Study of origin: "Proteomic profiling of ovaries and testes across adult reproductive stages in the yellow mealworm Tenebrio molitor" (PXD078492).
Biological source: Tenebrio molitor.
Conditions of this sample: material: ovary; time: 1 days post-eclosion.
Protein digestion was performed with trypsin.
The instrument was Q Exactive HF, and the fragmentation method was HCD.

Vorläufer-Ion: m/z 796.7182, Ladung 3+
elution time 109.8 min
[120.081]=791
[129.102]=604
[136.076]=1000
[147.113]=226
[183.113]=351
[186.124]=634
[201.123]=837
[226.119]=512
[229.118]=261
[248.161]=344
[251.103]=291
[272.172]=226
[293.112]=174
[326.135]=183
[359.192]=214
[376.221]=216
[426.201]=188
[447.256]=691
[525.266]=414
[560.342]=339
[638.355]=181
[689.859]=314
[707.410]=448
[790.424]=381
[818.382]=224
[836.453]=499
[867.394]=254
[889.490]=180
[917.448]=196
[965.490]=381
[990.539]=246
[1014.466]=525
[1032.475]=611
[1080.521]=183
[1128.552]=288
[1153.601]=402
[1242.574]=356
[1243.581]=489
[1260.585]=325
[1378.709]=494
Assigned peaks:
y1: 147.113
y2: 248.161
y3: 376.221
y4: 447.256
y5: 560.342
y6: 707.410
y7: 836.453
y8: 965.490
y9: 1128.552
y10: 1243.581
y18^2: 1080.521
b2: 229.118
b9: 1032.475
b11: 1260.585
y1-18: 129.102
y3-17: 359.192
b3-18: 326.135
b8-18: 867.394
b9-18: 1014.466
b11-18: 1242.574
a2: 201.123
internal-YE: 293.112
immonium F: 120.081
immonium Y: 136.076
Call: EVDVNRDGFIDYEEFLAQTK, 0.99
Elemental formula: C106H158N26O37 | Precursor error: +1.9 ppm | Taxon: Tenebrio molitor